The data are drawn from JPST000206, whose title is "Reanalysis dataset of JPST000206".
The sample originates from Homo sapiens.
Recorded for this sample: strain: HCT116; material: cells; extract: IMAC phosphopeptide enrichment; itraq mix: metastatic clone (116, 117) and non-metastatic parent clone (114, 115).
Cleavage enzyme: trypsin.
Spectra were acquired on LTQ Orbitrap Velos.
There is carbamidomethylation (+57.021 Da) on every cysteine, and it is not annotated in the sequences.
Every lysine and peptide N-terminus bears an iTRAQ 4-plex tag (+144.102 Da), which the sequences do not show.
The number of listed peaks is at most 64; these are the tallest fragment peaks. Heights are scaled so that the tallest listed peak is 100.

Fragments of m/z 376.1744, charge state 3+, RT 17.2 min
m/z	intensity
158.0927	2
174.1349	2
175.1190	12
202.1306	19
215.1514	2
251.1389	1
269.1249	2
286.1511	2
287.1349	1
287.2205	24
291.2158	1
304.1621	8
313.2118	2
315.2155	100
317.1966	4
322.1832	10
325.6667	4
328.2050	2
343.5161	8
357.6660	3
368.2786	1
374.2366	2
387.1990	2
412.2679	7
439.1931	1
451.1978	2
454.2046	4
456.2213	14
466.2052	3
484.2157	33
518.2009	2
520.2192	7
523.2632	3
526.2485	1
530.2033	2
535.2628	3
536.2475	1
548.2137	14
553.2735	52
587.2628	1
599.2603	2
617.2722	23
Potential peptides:
  GLPPS[Phospho]M[Oxidation]ER, 0.99
Chemical formula: C41[13C]3H76N12[15N]O17PS
Monoisotopic mass: 1125.5011 Da
Precursor error: +0.2 ppm
Cleavages seen: 6 of 7
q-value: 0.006
Source protein: RNA-binding motif protein, X chromosome (RBMX, P38159)
Taxon: Homo sapiens
Measured neutral mass: 1125.501 Da
Peaks accounted for:
  158.0927 y1-NH3
  174.1349 a1
  175.1190 y1
  202.1306 b1
  286.1511 y2-H2O
  287.1349 y2-NH3
  287.2205 a2
  304.1621 y2
  315.2155 b2
  343.5161 p-H3PO4³⁺
  357.6660 y6-H3PO4²⁺
  387.1990 y3-CH4SO
  412.2679 b3
  451.1978 y3
  520.2192 y4-H3PO4
  617.2722 y5-H3PO4